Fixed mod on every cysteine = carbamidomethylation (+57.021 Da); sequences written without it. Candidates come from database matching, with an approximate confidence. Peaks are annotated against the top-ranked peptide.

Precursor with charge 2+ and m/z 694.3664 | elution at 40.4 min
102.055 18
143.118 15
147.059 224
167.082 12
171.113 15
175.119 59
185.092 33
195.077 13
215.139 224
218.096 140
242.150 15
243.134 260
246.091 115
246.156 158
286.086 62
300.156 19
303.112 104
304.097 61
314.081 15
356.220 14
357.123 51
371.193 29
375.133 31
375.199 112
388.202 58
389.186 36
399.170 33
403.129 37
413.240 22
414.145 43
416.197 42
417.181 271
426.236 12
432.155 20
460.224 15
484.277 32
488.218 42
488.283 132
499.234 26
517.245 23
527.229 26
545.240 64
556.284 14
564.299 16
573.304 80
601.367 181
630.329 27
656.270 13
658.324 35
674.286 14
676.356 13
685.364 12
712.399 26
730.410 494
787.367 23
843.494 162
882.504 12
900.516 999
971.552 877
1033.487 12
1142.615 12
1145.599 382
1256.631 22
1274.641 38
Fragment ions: none
Candidate: unassigned
Neutral mass: 1386.718 Da

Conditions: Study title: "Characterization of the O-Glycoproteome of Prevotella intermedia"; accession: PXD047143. The sample under study is from Prevotella intermedia ATCC 25611 = DSM 20706. Sample conditions: strain: ATCC 25611. The digesting enzyme was trypsin. Recorded on Orbitrap Fusion Lumos.